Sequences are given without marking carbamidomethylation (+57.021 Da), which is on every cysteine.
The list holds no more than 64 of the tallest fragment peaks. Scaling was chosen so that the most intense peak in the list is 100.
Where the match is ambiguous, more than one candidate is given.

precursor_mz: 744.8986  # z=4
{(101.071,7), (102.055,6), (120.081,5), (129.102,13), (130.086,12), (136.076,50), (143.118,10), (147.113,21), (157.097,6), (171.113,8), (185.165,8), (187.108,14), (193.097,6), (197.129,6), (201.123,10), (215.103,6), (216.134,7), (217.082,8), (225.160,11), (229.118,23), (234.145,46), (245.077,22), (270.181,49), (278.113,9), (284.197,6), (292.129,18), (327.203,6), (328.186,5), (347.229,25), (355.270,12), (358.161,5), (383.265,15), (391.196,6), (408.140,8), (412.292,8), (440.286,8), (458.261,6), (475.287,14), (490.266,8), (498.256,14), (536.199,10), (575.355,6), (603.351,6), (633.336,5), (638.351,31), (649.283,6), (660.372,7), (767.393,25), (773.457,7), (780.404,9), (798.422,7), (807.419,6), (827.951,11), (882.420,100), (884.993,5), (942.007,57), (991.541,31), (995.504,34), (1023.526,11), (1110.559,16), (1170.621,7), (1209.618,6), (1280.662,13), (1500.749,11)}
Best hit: VGILGYGLSGSVFHGPLLDVLDEYQISK (confidence 99%)
Modifications: none | Precursor mass error: +0.3 ppm | Intensity explained: 85% | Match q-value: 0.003 | Observed mass: 2975.565 Da
Peaks accounted for: y1 at 147.113, y2 at 234.145, y3 at 347.229, y4 at 475.287, y5 at 638.351, y6 at 767.393, y7 at 882.420, y8 at 995.504, y8++ at 498.256, b2 at 157.097, b3 at 270.181, b4 at 383.265, b5 at 440.286, b6 at 603.351, b7 at 660.372, b8 at 773.457, b17++ at 827.951, b19++ at 942.007, b20++ at 991.541, y1-NH3 at 130.086, y2-H2O at 216.134, y4-NH3 at 458.261, a2 at 129.102, a4 at 355.270, a5 at 412.292, a6 at 575.355, internal-GI-CO at 143.118, internal-GI at 171.113, internal-SV at 187.108, internal-LS at 201.123, internal-DV at 215.103, internal-DE-CO at 217.082, internal-LD at 229.118, internal-DE at 245.077, internal-GYG at 278.113, internal-GIL at 284.197, internal-YQ at 292.129, internal-LDV at 328.186, internal-LDE at 358.161, internal-LGYG at 391.196, internal-DEY at 408.140, internal-DEYQ at 536.199, immonium Q at 101.071, immonium E at 102.055, immonium F at 120.081, immonium Y at 136.076

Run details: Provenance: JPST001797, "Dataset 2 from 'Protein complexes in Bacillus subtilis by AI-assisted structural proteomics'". The sample was obtained from Bacillus subtilis subsp. subtilis str. 168. Experimental condition: strain: 168; material: cell debris (insoluble fraction); treatment: in-cell crosslinking with DSSO; fraction: SCX 1, SEC 6. Proteins were subjected to digestion with trypsin. Source instrument: Q Exactive HF.